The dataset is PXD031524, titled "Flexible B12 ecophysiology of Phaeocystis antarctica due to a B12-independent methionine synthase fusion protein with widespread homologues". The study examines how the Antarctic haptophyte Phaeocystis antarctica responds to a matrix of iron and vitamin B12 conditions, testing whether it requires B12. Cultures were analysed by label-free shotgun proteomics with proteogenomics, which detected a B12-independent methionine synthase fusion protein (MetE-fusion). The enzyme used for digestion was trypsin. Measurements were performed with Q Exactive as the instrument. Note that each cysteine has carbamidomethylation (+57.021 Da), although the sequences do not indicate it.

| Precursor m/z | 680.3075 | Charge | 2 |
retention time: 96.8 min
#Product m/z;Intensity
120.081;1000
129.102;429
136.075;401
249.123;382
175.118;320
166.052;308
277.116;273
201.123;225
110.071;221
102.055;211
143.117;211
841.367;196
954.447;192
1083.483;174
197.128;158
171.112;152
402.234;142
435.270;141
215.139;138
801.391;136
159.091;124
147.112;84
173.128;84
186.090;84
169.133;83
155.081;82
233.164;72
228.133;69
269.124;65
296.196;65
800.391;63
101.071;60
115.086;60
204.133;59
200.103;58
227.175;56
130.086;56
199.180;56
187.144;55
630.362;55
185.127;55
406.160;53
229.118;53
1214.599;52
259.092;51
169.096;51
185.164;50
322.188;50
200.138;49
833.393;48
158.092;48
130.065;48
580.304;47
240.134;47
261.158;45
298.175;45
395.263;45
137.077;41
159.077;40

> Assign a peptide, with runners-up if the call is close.
FEELCMDLFR - very high

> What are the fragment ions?
mz,ion
102.055,imm(E)
120.081,imm(F)
158.092,y1-17
175.118,y1
249.123,a2
277.116,b2
322.188,y2
406.160,b3
435.270,y3
841.367,y6
954.447,y7
1083.483,y8

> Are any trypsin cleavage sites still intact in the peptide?
There are none.

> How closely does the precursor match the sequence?
The calculated value is m/z 680.3072, and the resulting error is +0.4 ppm.

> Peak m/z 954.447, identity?
m/z 954.447, ion y7, the last 7 residues (LCMDLFR), charge 1+.